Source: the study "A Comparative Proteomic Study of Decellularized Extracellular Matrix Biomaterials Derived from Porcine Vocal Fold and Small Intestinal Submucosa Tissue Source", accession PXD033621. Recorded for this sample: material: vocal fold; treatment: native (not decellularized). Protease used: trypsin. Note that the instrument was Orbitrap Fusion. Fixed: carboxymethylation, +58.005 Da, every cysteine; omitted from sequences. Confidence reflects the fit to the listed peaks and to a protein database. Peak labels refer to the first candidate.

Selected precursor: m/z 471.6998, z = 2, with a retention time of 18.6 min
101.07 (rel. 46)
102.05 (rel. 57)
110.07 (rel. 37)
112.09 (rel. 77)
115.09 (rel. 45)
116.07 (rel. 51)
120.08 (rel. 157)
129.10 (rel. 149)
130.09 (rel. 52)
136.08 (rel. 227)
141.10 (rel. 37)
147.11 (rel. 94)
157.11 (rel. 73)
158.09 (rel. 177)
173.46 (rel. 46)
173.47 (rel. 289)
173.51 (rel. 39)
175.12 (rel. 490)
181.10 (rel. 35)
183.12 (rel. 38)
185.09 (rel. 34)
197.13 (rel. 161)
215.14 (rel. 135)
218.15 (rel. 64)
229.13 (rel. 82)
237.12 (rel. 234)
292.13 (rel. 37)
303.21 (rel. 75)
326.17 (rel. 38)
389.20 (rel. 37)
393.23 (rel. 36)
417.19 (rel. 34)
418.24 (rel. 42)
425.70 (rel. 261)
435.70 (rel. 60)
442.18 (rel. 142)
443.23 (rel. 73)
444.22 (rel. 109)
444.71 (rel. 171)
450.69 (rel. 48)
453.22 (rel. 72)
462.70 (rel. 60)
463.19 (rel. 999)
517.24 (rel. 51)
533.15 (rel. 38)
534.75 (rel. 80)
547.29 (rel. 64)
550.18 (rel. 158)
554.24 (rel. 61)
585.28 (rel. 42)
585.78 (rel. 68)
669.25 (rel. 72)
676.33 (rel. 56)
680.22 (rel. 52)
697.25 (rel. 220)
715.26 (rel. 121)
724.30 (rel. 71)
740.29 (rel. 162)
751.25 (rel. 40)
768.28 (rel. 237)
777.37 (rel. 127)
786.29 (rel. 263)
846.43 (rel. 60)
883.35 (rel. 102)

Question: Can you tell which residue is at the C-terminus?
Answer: Arginine, R.

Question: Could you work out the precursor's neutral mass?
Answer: Applying (m/z − 1.00728) × 2 yields 941.385 Da.

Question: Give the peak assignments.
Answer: y1 at 175.12, y3 at 393.23, y4 at 554.24, y5 at 715.26, y6 at 786.29, b4 at 550.18, b5 at 697.25, b6 at 768.28, y1-H2O at 157.11, y1-NH3 at 158.09, y2-NH3 at 229.13, b4-NH3 at 533.15, b5-NH3 at 680.22, b6-NH3 at 751.25, a5 at 669.25, a6 at 740.29, prec-H2O²⁺ at 462.70, prec-NH3²⁺ at 463.19, imm(R-NH3) at 112.09, imm(F) at 120.08

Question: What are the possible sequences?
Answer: RACCFAR (very strong)
Likely also present: ELTYQTEEDRK, charge 3, m/z 471.23; its peaks: y1 at 147.11, y2 at 303.21, y3 at 418.24, y4 at 547.29, y5 at 676.33, y6 at 777.37